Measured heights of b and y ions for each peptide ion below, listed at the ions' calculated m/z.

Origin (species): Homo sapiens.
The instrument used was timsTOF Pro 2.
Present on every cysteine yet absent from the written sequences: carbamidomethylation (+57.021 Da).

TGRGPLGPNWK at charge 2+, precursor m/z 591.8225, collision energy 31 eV
639.357 (100) [b7]
315.178 (83) [b3]
1036.532 (79) [b10]
333.192 (73) [y2]
850.453 (72) [b9]
868.468 (66) [y8]
811.446 (65) [y7]
714.393 (57) [y6]
736.410 (57) [b8]
601.309 (48) [y5]
544.288 (46) [y4]
582.336 (24) [b6]

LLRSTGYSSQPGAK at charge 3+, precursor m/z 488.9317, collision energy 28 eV
372.224 (100) [y4]
894.432 (66) [y9]
587.315 (64) [y6]
791.441 (64) [b7]
674.347 (61) [y7]
676.352 (60) [y13(2+)]
571.356 (58) [b5]
619.810 (49) [y12(2+)]
965.505 (38) [b9]
483.256 (33) [b9(2+)]
878.473 (32) [b8]
628.378 (14) [b6]

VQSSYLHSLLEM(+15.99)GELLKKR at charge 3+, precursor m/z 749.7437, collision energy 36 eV
1015.521 (100) [b9]
902.437 (93) [b8]
564.806 (73) [b10(2+)]
451.722 (72) [b8(2+)]
990.576 (64) [y8]
785.443 (53) [y13(2+)]
616.855 (51) [y10(2+)]
629.327 (47) [b11(2+)]
678.346 (46) [b6]
508.264 (45) [b9(2+)]
560.313 (36) [y9(2+)]
1119.619 (35) [y9]
1037.056 (29) [b18(2+)]
1128.605 (24) [b10]
1232.703 (16) [y10]
1257.647 (4) [b11]

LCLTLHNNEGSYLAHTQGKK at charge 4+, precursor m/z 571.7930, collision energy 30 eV
769.432 (100) [y7]
698.394 (80) [y6]
369.702 (79) [b6(2+)]
566.809 (77) [y10(2+)]
595.320 (76) [y11(2+)]
842.414 (71) [y15(2+)]
523.293 (63) [y9(2+)]
659.841 (60) [y12(2+)]
332.229 (59) [y3]
1239.579 (58) [b11]
576.777 (55) [b10(2+)]
349.701 (54) [y6(2+)]
773.884 (51) [y14(2+)]
561.336 (50) [y5]
488.254 (47) [b4]
882.516 (45) [y8]
1189.632 (45) [y11]
601.338 (41) [b5]
1402.642 (34) [b12]
949.479 (29) [y17(2+)]
716.863 (28) [y13(2+)]
1515.726 (28) [b13]
738.397 (26) [b6]
1318.675 (24) [y12]
1045.579 (23) [y9]
274.122 (5) [b2]

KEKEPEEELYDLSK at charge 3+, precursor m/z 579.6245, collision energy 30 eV
625.319 (100) [y5]
462.256 (60) [y4]
515.282 (43) [b4]
371.193 (43) [b6(2+)]
347.229 (40) [y3]
695.822 (39) [b11(2+)]
306.671 (38) [b5(2+)]
556.777 (38) [b9(2+)]
804.886 (37) [y13(2+)]
867.446 (36) [y7]
638.309 (35) [b10(2+)]
500.235 (34) [b8(2+)]
738.403 (33) [y6]
435.714 (32) [b7(2+)]
612.335 (31) [b5]
611.796 (29) [y10(2+)]
752.364 (29) [b12(2+)]
369.705 (23) [y6(2+)]
676.317 (23) [y11(2+)]
795.880 (23) [b13(2+)]
999.463 (22) [b8]
996.488 (20) [y8]
1125.531 (17) [y9]
1112.547 (17) [b9]
741.378 (16) [b6]
258.145 (15) [b2]
870.420 (15) [b7]
1390.637 (15) [b11]
234.145 (12) [y2]
1351.626 (10) [y11]
1222.584 (10) [y10]

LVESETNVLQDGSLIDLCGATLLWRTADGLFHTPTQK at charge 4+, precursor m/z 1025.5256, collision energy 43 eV
1057.063 (100) [y19(2+)]
736.386 (87) [y13(2+)]
1251.134 (83) [y22(2+)]
872.436 (81) [b8]
1137.078 (71) [y20(2+)]
342.202 (67) [b3]
942.510 (62) [y16(2+)]
659.325 (60) [b6]
1285.627 (59) [b12]
1143.579 (53) [y10]
558.277 (50) [b5]
985.520 (48) [b9]
574.320 (44) [y5]
1372.659 (43) [b13]
1193.620 (41) [y21(2+)]
1307.676 (39) [y23(2+)]
1228.606 (38) [b11]
858.447 (36) [y7]
1485.743 (36) [b14]
711.378 (36) [y6]
773.368 (35) [b7]
473.272 (33) [y4]
971.531 (30) [y8]
429.234 (27) [b4]
1028.552 (25) [y9]
1113.579 (15) [b10]

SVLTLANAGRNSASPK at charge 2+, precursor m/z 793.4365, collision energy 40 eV
887.469 (100) [y9]
244.166 (92) [y2]
331.198 (58) [y3]
1097.606 (55) [b11]
300.192 (50) [b3]
402.235 (49) [y4]
514.324 (47) [b5]
1255.675 (42) [b13]
1001.512 (37) [y10]
1342.707 (35) [b14]
603.310 (34) [y6]
401.239 (33) [b4]
1185.633 (33) [y12]
816.432 (29) [y8]
1072.549 (27) [y11]

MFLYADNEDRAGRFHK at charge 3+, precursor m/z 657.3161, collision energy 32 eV
846.416 (100) [y14(2+)]
789.874 (77) [y13(2+)]
708.342 (55) [y12(2+)]
279.116 (39) [b2]
615.310 (24) [y10(2+)]
436.254 (23) [y7(2+)]
919.950 (23) [y15(2+)]
672.824 (22) [y11(2+)]
493.768 (13) [y8(2+)]
626.301 (11) [b5]
912.418 (10) [b15(2+)]
431.240 (10) [y3]
558.289 (8) [y9(2+)]
555.264 (7) [b4]
871.501 (7) [y7]
644.363 (7) [y5]
392.200 (6) [b3]
715.400 (6) [y6]

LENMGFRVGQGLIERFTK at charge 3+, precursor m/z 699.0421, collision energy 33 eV
926.996 (100) [y16(2+)]
680.373 (52) [y5]
991.517 (43) [y17(2+)]
804.454 (42) [y14(2+)]
975.007 (41) [b17(2+)]
775.944 (36) [y13(2+)]
551.330 (34) [y4]
357.177 (32) [b3]
1091.621 (31) [y9]
702.410 (28) [y12(2+)]
793.457 (28) [y6]
488.217 (26) [b4]
869.975 (20) [y15(2+)]
595.293 (19) [b11(2+)]
963.562 (14) [y8]
1247.711 (13) [y11]

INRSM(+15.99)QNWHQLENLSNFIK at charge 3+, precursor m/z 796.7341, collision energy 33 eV
592.275 (100) [b9(2+)]
656.304 (79) [b10(2+)]
608.340 (73) [y5]
671.859 (67) [y11(2+)]
890.931 (66) [b14(2+)]
964.510 (62) [y8]
1077.594 (50) [y9]
1121.545 (42) [b18(2+)]
1205.652 (38) [y10]
835.467 (27) [y7]

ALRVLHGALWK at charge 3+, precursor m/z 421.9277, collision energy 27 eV
345.724 (100) [b6(2+)]
440.298 (99) [b4]
553.382 (98) [b5]
333.192 (94) [y2]
409.753 (93) [b8(2+)]
818.500 (84) [b8]
374.235 (75) [b7(2+)]
466.295 (68) [b9(2+)]
517.313 (66) [y4]
446.276 (58) [y3]
341.230 (50) [b3]
690.441 (46) [b6]
931.584 (37) [b9]
747.462 (27) [b7]
574.335 (13) [y5]
711.394 (6) [y6]